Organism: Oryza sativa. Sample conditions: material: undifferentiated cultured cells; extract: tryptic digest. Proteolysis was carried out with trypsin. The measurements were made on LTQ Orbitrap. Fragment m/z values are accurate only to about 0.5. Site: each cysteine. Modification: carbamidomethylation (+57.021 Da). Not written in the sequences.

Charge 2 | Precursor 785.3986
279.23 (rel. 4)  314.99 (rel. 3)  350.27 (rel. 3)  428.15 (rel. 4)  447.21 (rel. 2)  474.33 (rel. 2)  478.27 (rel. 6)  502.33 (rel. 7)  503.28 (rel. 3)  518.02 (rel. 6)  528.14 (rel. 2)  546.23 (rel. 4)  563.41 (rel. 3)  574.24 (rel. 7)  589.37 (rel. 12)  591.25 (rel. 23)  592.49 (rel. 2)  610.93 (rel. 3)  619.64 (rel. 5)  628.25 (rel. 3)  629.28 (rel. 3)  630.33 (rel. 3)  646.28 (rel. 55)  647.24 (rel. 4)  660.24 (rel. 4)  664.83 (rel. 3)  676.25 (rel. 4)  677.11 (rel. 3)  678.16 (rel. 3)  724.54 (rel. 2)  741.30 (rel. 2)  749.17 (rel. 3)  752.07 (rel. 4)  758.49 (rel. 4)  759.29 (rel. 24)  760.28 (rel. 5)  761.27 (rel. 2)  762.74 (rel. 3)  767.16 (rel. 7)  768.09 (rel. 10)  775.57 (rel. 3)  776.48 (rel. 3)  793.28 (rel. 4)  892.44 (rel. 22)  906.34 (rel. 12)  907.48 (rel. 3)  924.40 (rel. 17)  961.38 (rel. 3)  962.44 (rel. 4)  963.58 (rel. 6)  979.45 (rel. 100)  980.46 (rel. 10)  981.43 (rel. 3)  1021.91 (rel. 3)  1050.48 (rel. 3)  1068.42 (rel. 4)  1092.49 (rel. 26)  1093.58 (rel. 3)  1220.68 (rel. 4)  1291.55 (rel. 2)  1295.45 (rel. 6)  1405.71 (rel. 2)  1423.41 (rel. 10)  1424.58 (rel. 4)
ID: YDAQISVFGSNLQK, 0.99
Chemical formula: C70H108N18O23 | Calculated mass: 1568.7835 Da | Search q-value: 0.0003 | Order taken from the database: Y1-D2, N11-L12
Ions assigned: 279.23 [b2], 350.27 [b3], 478.27 [b4], 502.33 [y4], 503.28 [y4 isotope], 574.24 [b5-NH3], 589.37 [y5], 591.25 [b5], 610.93 [y11^2+], 628.25 [y6-H2O], 629.28 [y6-NH3], 646.28 [y6], 647.24 [y6 isotope], 660.24 [b6-H2O], 759.29 [b7-H2O], 793.28 [y7], 892.44 [y8], 906.34 [b8-H2O], 924.40 [b8], 961.38 [y9-H2O], 962.44 [y9-NH3], 979.45 [y9], 980.46 [y9 isotope], 1050.48 [b10-H2O], 1068.42 [b10], 1092.49 [y10], 1093.58 [y10 isotope], 1220.68 [y11], 1291.55 [y12], 1295.45 [b12], 1405.71 [b13-H2O], 1423.41 [b13], 1424.58 [b13 isotope]